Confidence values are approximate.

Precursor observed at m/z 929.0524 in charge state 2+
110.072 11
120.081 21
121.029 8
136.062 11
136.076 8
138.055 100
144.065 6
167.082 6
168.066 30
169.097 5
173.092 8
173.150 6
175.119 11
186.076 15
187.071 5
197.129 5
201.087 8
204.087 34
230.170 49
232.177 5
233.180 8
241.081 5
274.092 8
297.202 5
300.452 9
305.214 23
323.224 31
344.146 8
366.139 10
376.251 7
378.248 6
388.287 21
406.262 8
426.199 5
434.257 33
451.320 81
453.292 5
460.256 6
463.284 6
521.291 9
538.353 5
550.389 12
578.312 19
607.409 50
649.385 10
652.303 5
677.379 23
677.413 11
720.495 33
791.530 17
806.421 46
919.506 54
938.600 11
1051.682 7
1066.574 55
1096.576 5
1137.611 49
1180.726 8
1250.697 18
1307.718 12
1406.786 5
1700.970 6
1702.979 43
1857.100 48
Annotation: y1 +K(tmtpro) (451.32), y2 +V (550.39), y3 +G (607.41), y4 +I (720.50), y5 +A (791.53), y6 +F (938.60), y7 +L (1051.68), y8 +E (1180.73), b1 +(tmtpro)-E (434.26), b2 +S (521.29), b3 +G (578.31), b4 +V (677.38), b5 +E (806.42), b6 +L (919.51), b7 +F (1066.57), b8 +A (1137.61), b9 +I (1250.70), b10 +G (1307.72), b11 +V (1406.79), a1 (406.26), a4 (649.39), parent (1857.10), imm F (120.08), tag ion (305.21)
Possible peptides:
1) (tmtpro)-ESGVELFAIGVK(tmtpro) [99%]
Mass error: -0.1 ppm; Explained intensity: 54%; Protein: Collagen alpha-1(XIV) chain (COL14A1, Q05707); Position in protein: 284-295; Protein's organism: Homo sapiens

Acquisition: The sample is from Homo sapiens. Recorded for this sample: material: left ventricular myocardium. Digestion was done with trypsin. Mass spectrometer used: Q Exactive HF-X. Where isotope peaks gave a fragment's charge, it was converted to its singly charged m/z.